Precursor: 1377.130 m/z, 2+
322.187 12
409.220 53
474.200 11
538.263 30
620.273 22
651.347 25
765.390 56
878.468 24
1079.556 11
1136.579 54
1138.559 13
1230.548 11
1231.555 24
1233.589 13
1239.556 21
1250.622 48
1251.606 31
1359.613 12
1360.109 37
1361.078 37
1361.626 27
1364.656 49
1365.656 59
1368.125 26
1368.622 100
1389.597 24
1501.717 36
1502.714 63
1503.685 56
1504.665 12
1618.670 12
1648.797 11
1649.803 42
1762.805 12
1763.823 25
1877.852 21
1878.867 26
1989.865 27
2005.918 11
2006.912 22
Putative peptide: FESQQQQNN[+0.9840]FHNNGSNINLESFR (confidence 0.60); or FESQQQQN[+0.9840]NFHNNGSNINLESFR (confidence 0.40)
Same sequence; the site is what is uncertain.
Source protein: PH domain-containing protein DDB_G0275795 (DDB_G0275795, Q1ZXL0); Residues: 460-482; Species: Dictyostelium discoideum; Observed mass: 2752.245 Da
Matched peaks (top candidate):
  1368.62 p-NH3++
  1502.71 y13 13C
  1365.66 y12 13C
  765.39 y6
  1136.58 y10
  409.22 y3
  1364.66 y12
  1250.62 y11
  1501.72 y13
  538.26 y4
  1878.87 y16 13C
  1368.13 p-H2O++
  1763.82 y15
  651.35 y5
  1389.60 b11
  878.47 y7
  2006.91 y17 13C
  620.27 b5
  1877.85 y16
  1233.59 y11-NH3
  322.19 y2
  2005.92 y17
  474.20 b4-H2O
  1079.56 y9
  1648.80 y14
  1230.55 y21-NH3++

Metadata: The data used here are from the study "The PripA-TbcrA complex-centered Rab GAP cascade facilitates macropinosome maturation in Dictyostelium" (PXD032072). Sampled organism(s): Dictyostelium discoideum. For digestion, trypsin was used. MS/MS on Q Exactive, fragmentation by HCD.